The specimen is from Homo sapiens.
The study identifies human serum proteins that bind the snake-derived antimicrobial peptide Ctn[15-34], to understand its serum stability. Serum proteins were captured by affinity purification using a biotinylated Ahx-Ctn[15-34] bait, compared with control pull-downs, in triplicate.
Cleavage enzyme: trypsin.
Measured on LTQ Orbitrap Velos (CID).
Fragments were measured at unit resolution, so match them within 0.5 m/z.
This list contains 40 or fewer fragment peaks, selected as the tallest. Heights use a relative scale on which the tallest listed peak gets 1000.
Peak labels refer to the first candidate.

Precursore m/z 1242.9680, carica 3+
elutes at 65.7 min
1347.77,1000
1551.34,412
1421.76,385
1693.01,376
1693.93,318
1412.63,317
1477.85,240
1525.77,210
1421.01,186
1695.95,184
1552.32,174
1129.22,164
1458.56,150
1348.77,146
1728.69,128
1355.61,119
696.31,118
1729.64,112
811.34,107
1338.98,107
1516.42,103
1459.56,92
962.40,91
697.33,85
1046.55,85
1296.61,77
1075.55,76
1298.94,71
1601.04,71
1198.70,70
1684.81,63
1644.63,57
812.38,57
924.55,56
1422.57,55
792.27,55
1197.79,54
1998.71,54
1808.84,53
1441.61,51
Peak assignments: y5+ = 696.31, y6+ = 811.34, y6+ isotope = 812.38, y7+ = 924.55, y30+++ = 1129.22, y9+ = 1197.79, y23++ = 1298.94, y24-H2O++ or y24-NH3++ = 1338.98, y24++ = 1347.77, y25++ = 1421.01, b28++ = 1458.56, y26++ = 1477.85, b29++ = 1516.42, y27++ = 1551.34, y28++ = 1601.04, y29++ = 1644.63, y30++ = 1693.01, y31++ or b32++ = 1728.69
What it could be:
* TVAAPSVFIFPPSDEQ(deam)LKSGTASVVC(cam)LLN(deam)NFYPR | weak
* TVAAPSVFIFPPSDEQ(deam)LKSGTASVVC(cam)LLNN(deam)FYPR | very weak
Positional isomers that this scan does not fully resolve.
Measured neutral mass: 3725.882 Da